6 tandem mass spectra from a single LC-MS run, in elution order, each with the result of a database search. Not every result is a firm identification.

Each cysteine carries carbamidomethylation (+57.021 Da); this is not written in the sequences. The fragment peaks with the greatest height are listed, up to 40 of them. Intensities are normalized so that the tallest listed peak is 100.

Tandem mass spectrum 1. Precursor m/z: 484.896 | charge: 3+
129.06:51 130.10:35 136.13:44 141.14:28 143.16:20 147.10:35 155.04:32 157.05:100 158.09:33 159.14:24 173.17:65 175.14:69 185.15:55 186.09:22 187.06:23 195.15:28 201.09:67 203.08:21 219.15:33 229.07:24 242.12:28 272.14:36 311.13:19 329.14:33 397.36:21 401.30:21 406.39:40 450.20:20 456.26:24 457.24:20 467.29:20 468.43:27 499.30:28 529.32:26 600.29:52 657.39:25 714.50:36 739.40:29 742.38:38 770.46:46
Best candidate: SPPPMLSDHQTDK (35%); alternatively something else (65%)
What each peak is: 147.10 y1+, 456.26 y12+++, 185.15 b2+, 129.06 y1-H2O+, 157.05 a2+

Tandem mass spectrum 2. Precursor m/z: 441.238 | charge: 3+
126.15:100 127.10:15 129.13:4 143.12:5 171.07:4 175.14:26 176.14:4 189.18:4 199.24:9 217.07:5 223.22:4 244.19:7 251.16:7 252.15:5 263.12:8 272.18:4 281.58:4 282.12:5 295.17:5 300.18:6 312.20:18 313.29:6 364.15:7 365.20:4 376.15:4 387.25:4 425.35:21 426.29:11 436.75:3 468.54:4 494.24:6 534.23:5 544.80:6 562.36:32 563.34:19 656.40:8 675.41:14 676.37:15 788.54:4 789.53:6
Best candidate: none found

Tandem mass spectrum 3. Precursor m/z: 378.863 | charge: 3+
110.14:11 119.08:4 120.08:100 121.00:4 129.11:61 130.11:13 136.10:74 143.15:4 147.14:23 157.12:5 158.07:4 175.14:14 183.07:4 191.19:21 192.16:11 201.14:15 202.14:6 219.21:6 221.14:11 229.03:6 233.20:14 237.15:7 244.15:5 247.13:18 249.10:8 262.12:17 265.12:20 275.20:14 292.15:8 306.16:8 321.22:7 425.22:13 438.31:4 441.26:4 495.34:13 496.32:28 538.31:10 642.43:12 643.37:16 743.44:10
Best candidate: VEYTFGYKK (95%)
Monoisotopic mass: 1133.5757 Da; Intensity explained: 55%; Bond coverage: 7 of 8; Residues the ladder does not order: V1-E2
What each peak is: 147.14 y1+, 275.20 y2+, 438.31 y3+, 495.34 y4+, 642.43 y5+, 743.44 y6+, 229.03 b2+, 247.13 b4++, 129.11 y1-H2O+, 201.14 a2+, 120.08 imm F, 136.10 imm Y

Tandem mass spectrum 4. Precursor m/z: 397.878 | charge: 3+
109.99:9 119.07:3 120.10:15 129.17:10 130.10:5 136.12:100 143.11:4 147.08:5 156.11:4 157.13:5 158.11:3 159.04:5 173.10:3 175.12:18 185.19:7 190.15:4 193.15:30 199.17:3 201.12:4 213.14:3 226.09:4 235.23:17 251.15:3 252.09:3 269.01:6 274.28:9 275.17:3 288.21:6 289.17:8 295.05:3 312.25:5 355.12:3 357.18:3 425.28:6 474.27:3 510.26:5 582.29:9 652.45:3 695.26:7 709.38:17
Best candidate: YVGYGGGLIHR (50%); alternatively something else (50%)
What each peak is: 175.12 y1+, 312.25 y2+, 425.28 y3+, 652.45 y6+, 709.38 y7+, 235.23 a2+, 109.99 imm H, 136.12 imm Y

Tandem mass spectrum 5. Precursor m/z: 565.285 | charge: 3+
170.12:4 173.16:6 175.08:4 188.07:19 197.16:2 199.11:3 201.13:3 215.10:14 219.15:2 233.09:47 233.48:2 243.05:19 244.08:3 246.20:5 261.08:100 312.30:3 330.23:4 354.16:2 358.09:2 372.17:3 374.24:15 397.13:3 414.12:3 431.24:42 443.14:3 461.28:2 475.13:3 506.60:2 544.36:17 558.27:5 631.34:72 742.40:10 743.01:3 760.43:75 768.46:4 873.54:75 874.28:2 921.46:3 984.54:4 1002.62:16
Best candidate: unassigned

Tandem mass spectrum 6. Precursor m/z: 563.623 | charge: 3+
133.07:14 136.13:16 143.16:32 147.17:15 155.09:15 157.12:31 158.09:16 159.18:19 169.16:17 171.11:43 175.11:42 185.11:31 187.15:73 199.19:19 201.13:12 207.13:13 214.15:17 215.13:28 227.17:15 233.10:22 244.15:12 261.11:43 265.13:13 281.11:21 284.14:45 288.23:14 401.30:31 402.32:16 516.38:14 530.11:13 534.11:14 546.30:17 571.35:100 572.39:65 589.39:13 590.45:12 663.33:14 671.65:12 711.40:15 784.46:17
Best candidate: none found

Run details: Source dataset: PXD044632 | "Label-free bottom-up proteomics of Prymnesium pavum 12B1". The biological material was derived from Prymnesium parvum. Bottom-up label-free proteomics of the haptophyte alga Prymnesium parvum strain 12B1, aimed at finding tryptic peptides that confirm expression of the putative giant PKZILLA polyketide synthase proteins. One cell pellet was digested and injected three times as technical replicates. Conditions of this sample: strain: 12B1; material: lyophilized cell pellet; extract: tryptic peptides (urea/SDS lysate). The digestion used trypsin. Acquired on Orbitrap Fusion with HCD. Low-resolution MS/MS; allow 0.5 m/z on fragment masses.